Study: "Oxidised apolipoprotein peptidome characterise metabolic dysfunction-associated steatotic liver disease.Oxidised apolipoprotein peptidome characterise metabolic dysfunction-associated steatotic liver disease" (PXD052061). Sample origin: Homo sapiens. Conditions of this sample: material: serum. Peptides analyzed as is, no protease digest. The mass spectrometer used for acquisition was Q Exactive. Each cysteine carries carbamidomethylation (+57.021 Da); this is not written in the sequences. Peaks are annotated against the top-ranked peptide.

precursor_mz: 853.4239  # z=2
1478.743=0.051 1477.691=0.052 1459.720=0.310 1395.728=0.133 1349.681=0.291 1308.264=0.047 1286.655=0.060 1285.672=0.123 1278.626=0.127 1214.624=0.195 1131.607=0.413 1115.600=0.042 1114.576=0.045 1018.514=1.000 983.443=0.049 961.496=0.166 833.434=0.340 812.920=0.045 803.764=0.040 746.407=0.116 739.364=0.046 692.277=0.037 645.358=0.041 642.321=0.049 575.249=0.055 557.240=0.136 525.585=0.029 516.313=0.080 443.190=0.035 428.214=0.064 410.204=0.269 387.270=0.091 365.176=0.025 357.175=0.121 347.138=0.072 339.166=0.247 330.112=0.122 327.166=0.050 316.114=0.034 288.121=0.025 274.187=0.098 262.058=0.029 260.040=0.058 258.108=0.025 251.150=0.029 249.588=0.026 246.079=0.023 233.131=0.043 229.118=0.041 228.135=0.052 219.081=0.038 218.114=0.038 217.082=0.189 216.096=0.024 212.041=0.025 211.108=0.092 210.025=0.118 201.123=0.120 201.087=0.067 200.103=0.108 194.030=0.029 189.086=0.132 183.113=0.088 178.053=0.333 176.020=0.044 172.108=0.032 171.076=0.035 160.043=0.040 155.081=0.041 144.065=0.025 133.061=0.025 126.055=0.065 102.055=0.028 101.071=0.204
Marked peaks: 274.187 y2, 387.270 y3, 516.313 y4, 645.358 y5, 746.407 y6, 833.434 y7, 961.496 y8, 1018.514 y9, 1131.607 y10, 1278.626 y11, 1349.681 y12, 739.364 y13++, 229.118 b2, 357.175 b3, 428.214 b4, 575.249 b5, 1114.576 y10-NH3, 1285.672 y12-CH4SO, 1459.720 y13-H2O, 211.108 b2-H2O, 339.166 b3-H2O, 410.204 b4-H2O, 557.240 b5-H2O, 102.055 a1, 201.123 a2, 171.076 int. ST-H2O, 172.108 int. QA-CO, 189.086 int. ST, 200.103 int. QA, 216.096 int. QS, 219.081 int. AM[+15.9949], 228.135 int. VQ, 347.138 int. QAM[+15.9949], 101.071 Imm-Q
Peptide: EVQAM[+15.9949]LGQSTEELRV
Posterior probability: 99%
Molecular formula: C70H120N20O27S
Theoretical neutral mass: 1704.8353 Da
Share of listed intensity explained: 68%
Bonds covered: 12 of 14
Protein's organism: Homo sapiens
Stretches of unproven order: E1-V2, R14-V15